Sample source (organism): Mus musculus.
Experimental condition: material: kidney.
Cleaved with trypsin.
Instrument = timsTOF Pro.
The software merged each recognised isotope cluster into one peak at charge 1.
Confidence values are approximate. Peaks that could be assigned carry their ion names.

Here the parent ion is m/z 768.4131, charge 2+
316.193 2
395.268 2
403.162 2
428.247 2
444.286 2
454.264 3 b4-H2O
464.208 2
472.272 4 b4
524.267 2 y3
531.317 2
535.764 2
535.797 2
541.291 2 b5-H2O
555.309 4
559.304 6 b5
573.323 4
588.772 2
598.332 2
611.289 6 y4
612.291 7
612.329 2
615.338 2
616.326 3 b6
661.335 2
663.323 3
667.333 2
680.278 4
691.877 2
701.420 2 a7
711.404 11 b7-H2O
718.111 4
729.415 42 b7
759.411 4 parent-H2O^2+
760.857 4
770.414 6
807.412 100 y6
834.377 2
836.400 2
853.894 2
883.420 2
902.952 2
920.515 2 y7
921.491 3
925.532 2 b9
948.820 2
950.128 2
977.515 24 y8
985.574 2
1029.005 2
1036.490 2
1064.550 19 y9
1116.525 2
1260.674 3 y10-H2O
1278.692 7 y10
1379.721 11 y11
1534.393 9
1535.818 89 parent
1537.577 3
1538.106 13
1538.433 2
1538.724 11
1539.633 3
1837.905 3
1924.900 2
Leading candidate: GVTK[hydroxyisobutyryl]SGIPVSWYR (prob. 90%)
Modified residues: hydroxyisobutyrylation on K4; Calculated mass: 1534.8144 Da; Share of listed intensity explained: 72%; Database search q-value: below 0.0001; Source protein: Protein arginine methyltransferase NDUFAF7, mitochondrial (Ndufaf7, Q9CWG8); Order taken from the database: G1-V2, P8-V9, W11-R13